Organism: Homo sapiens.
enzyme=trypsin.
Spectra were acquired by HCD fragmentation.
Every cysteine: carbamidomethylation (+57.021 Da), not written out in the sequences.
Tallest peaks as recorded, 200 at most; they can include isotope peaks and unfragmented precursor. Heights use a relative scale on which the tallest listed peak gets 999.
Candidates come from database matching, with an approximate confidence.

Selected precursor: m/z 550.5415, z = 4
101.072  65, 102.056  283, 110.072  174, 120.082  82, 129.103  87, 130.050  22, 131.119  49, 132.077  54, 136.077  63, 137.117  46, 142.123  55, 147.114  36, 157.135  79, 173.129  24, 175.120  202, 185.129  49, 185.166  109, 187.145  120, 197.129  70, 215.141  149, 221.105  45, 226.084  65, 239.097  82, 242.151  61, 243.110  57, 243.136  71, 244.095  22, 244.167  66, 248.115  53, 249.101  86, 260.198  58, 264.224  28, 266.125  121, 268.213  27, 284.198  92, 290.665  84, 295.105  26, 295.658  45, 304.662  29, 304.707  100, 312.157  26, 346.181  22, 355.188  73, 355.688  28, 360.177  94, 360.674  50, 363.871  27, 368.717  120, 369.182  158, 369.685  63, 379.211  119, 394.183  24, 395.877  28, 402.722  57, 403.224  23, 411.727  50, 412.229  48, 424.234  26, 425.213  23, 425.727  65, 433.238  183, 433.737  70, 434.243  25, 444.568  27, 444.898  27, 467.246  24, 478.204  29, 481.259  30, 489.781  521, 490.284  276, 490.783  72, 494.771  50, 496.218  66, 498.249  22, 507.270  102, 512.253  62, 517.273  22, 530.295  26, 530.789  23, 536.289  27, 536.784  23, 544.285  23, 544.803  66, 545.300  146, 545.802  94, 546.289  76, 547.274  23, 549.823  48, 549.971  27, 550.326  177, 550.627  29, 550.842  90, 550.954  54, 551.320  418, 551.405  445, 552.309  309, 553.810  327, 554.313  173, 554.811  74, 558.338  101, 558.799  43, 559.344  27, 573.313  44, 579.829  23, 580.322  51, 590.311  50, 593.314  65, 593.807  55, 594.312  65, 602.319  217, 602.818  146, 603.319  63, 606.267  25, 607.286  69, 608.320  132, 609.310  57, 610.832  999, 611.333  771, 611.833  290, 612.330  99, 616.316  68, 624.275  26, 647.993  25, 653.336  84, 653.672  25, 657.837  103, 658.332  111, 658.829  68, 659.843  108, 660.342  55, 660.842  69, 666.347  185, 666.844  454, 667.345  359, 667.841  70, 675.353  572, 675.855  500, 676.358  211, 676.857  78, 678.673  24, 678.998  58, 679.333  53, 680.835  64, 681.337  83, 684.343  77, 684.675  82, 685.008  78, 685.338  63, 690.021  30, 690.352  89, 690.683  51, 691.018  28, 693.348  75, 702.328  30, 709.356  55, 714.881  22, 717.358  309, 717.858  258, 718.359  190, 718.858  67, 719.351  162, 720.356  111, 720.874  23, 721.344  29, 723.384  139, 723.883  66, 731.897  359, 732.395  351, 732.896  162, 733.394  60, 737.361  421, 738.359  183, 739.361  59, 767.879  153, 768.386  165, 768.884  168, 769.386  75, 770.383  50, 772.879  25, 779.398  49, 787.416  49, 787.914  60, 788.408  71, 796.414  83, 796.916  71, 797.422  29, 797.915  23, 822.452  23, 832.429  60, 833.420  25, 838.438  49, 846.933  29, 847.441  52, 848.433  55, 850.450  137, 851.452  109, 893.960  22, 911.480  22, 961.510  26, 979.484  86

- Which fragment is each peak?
  y1	175.12
y5++	368.72
y6++	433.24
y7++	489.78
y8++	553.81
y9++	610.83
y10++	675.35
y11++	731.90
y12++	796.41
y13++	846.93
y15+++	653.34
b2	242.15
b3	379.21
b4	507.27
b5	608.32
b5++	304.66
b6	737.36
b6++	369.18
b7	850.45
b7++	425.73
b8	979.48
b9++	547.27
y6-H2O++	424.23
y8-H2O++	544.80
y8-NH3++	545.30
y9-NH3++	602.32
y10-H2O++	666.35
y10-NH3++	666.84
y11-NH3++	723.38
y12-H2O++	787.42
b5-H2O	590.31
b5-H2O++	295.66
b6-H2O	719.35
b6-H2O++	360.18
b7-H2O	832.43
b7-NH3	833.42
a5	580.32
a7	822.45
precursor-NH3++++	546.29
EL-CO internal	215.14
EN-H2O internal	226.08
NQ internal	243.11
EL internal	243.14
EN internal	244.10
QH internal	266.13
QHQ internal	394.18
HQTE internal	496.22
Q immonium	101.07
E immonium	102.06
H immonium	110.07
Y immonium	136.08
b6++ isotope	369.69
y6++ isotope	433.74
y6++ 2nd isotope	434.24
y7++ isotope	490.28
y7++ 2nd isotope	490.78
y8-NH3++ isotope	545.80
y8++ isotope	554.31
y8++ 2nd isotope	554.81
y9-NH3++ isotope	602.82
y9-NH3++ 2nd isotope	603.32
y9++ isotope	611.33
y9++ 2nd isotope	611.83
y9++ 3rd isotope	612.33
y15+++ isotope	653.67
y10-NH3++ isotope	667.35
y10-NH3++ 2nd isotope	667.84
y10++ isotope	675.86
y10++ 2nd isotope	676.36
y10++ 3rd isotope	676.86
b6-H2O isotope	720.36
y11-NH3++ isotope	723.88
y11++ isotope	732.40
y11++ 2nd isotope	732.90
y11++ 3rd isotope	733.39
b6 isotope	738.36
b6 2nd isotope	739.36
y12-H2O++ isotope	787.91
y12-H2O++ 2nd isotope	788.41
y12++ isotope	796.92
y12++ 2nd isotope	797.42
y13++ isotope	847.44
b7 isotope	851.45

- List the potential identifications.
  LQHQTELENQLEYNKRR
Estimated probability: 99%
Other possibilities: nothing close

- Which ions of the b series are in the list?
  b2, b3, b4, b5, b6, b7, b8 and b9.